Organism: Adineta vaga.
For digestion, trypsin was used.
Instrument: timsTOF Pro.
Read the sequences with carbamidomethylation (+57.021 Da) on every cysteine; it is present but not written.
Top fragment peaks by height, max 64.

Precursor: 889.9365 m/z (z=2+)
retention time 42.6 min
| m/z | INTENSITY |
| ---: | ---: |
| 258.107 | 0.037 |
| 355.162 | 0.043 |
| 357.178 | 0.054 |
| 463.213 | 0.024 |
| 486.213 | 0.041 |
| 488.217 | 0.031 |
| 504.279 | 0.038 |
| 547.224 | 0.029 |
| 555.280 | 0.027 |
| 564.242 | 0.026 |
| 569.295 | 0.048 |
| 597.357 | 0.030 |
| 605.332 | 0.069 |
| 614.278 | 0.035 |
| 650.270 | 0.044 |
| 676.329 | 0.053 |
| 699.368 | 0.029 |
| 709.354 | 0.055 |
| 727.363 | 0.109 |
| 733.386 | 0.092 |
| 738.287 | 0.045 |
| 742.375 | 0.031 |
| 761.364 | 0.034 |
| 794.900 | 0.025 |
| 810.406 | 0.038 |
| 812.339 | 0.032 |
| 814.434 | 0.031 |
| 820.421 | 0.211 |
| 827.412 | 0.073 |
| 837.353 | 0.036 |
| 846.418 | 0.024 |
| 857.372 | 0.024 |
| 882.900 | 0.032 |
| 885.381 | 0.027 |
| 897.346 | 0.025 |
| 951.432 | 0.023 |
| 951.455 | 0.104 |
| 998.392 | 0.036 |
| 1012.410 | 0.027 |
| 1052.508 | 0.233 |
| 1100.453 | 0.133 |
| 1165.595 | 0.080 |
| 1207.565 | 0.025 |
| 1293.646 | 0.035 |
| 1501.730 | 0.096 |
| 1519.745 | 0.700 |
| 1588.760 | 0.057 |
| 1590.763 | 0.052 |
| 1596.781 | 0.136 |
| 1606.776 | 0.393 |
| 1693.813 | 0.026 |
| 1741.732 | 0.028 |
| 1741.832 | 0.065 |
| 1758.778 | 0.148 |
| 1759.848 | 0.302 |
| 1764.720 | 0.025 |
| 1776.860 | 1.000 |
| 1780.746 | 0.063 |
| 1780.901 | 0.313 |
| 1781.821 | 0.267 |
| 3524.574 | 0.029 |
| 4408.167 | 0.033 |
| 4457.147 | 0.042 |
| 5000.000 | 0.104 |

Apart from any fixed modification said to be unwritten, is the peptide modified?
None to report.

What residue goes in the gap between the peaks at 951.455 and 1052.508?
The difference is 101.053, which corresponds to threonine (T), residue mass 101.048.

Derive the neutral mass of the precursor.
The value is 1777.858 Da, the product of (m/z − 1.00728) and 2.

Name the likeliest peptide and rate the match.
TASPEQLTMSQTSIER, 99%

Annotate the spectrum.
355.16: internal PEQ
357.18: b4
504.28: y4
569.30: internal PEQLT
605.33: y5
614.28: b6
699.37: a7
709.35: b7-H2O
727.36: b7
733.39: y6
810.41: b8-H2O
820.42: y7
951.46: y8
1052.51: y9
1165.60: y10
1293.65: y11
1501.73: y13-H2O
1519.75: y13
1588.76: y14-H2O
1606.78: y14

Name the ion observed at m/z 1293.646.
m/z 1293.646 corresponds to y11, i.e. the last 11 residues (QLTMSQTSIER), charge 1+.

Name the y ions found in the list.
y4, y5, y6, y7, y8, y9, y10, y11, y13 and y14.

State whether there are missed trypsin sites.
None present.